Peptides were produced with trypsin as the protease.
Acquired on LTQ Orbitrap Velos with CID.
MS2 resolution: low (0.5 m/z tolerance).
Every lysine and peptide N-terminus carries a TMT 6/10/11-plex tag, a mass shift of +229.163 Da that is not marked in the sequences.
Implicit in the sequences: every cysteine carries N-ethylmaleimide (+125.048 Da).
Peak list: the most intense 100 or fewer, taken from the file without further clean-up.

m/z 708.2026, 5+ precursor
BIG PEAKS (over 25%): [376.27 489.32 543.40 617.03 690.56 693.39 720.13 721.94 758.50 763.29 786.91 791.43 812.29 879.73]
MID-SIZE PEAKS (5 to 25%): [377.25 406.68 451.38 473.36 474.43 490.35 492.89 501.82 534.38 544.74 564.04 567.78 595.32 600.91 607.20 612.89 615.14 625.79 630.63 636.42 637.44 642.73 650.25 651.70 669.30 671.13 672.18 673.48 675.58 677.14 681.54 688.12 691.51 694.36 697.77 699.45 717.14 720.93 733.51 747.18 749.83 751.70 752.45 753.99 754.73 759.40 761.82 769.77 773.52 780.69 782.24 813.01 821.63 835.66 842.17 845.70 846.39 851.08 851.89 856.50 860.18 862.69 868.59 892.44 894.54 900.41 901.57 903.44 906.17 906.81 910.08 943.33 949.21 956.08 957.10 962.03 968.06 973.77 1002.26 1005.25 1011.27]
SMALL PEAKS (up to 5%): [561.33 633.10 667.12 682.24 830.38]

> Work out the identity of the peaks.
y1 +K at 376.27, y2 +L at 489.32, y3 +F at 636.42, y4 +G at 693.39, y15+++ at 720.13, y16+++ +E at 763.29, b6 at 830.38, b14++ at 860.18, y17+++ or y10++ at 812.29, y1 13C at 377.25, y2 13C at 490.35, y3 13C at 637.44, y4 13C at 694.36

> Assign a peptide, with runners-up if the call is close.
LESLSAATTFEPLEPVKDTDIQGFLK (firm)